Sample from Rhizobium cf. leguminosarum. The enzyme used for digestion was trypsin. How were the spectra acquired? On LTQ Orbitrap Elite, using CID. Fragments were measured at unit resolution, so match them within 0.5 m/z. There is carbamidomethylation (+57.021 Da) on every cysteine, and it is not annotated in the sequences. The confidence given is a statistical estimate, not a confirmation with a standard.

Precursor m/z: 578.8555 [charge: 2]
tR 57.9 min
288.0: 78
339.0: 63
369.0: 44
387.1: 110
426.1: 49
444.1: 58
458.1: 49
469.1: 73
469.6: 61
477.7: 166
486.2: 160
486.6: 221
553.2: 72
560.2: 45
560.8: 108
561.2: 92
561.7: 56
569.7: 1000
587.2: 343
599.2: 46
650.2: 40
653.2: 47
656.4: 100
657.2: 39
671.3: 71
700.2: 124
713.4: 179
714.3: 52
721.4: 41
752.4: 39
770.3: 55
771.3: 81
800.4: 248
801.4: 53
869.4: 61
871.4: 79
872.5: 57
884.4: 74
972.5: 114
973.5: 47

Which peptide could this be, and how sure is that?
ALTASGGIVVLR
Reliability: 0.99

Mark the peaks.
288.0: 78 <y(2)>
339.0: 63 <b(4)-H2O>
369.0: 44 <none>
387.1: 110 <y(3)>
426.1: 49 <b(5)-H2O>
444.1: 58 <b(5)>
458.1: 49 <none>
469.1: 73 <y(4)-NH3>
469.6: 61 <none>
477.7: 166 <y(10)-H2O(2+)>
486.2: 160 <y(4)>
486.6: 221 <y(10)(2+)>
553.2: 72 <none>
560.2: 45 <none>
560.8: 108 <none>
561.2: 92 <none>
561.7: 56 <none>
569.7: 1000 <prec-H2O(2+)>
587.2: 343 <none>
599.2: 46 <y(5)>
650.2: 40 <none>
653.2: 47 <b(8)-H2O>
656.4: 100 <y(6)>
657.2: 39 <y(6) isotope>
671.3: 71 <b(8)>
700.2: 124 <none>
713.4: 179 <y(7)>
714.3: 52 <y(7) isotope>
721.4: 41 <none>
752.4: 39 <b(9)-H2O>
770.3: 55 <b(9)>
771.3: 81 <none>
800.4: 248 <y(8)>
801.4: 53 <y(8) isotope>
869.4: 61 <b(10)>
871.4: 79 <y(9)>
872.5: 57 <none>
884.4: 74 <none>
972.5: 114 <y(10)>
973.5: 47 <y(10) isotope>

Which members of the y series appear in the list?
y2, y3, y4, y5, y6, y7, y8, y9 and y10.